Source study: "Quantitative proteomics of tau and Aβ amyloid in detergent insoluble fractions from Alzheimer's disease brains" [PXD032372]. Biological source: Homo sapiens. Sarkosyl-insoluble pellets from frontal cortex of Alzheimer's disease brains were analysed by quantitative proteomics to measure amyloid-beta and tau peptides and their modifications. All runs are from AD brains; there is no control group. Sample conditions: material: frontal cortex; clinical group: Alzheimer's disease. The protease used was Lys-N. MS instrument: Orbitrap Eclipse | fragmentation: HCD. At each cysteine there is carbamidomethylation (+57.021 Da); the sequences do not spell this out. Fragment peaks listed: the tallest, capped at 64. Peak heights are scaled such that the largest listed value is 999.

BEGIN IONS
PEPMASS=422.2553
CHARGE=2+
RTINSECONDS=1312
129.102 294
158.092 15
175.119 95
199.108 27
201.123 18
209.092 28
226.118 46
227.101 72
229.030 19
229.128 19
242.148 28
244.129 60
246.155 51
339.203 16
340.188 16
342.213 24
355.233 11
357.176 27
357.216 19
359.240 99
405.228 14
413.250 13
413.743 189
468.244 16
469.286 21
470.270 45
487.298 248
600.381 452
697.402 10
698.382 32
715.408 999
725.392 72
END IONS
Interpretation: KDIQLAR
Est. probability: 0.80
Other candidates: KDIGAIAR - 0.05
The fragments do not clearly separate these candidates.
Identified fragments, assuming the first: 175.119: y1, 246.155: y2, 359.240: y3, 487.298: y4, 600.381: y5, 715.408: y6, 244.129: b2, 357.216: b3, 158.092: y1-NH3, 229.128: y2-NH3, 342.213: y3-NH3, 469.286: y4-H2O, 470.270: y4-NH3, 697.402: y6-H2O, 698.382: y6-NH3, 226.118: b2-H2O, 227.101: b2-NH3, 339.203: b3-H2O, 340.188: b3-NH3, 468.244: b4-NH3, 413.250: precursor-H2O(2+), 413.743: precursor-NH3(2+), 242.148: internal IQ, 355.233: internal IQL, 357.176: internal DIQ